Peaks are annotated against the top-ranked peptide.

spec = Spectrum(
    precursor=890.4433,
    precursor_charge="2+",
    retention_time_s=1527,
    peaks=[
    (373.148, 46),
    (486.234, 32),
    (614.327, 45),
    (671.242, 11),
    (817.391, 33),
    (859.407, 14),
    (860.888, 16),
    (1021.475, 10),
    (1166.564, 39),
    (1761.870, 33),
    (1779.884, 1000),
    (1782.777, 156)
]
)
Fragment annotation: 373.148: b3; 486.234: b4; 614.327: b5; 817.391: b15++; 1166.564: y11; 1779.884: precursor
Candidates:
1) WGELKPNTPEHMAAAK, probability 90%
Molecular formula: C79H122N22O23S
Error: -3.0 ppm
Intensity explained: 83%
Bond coverage: 4 of 15
Species: Caulobacter vibrioides

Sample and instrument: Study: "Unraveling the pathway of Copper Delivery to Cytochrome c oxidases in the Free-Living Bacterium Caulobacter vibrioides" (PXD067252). The analysed material came from Caulobacter vibrioides NA1000. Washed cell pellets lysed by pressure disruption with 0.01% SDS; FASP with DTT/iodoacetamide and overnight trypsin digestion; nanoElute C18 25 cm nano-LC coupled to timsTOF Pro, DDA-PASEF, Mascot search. Experimental condition: strain: NA1000; material: whole cells. Cleaved with trypsin. For these measurements the instrument was timsTOF Pro.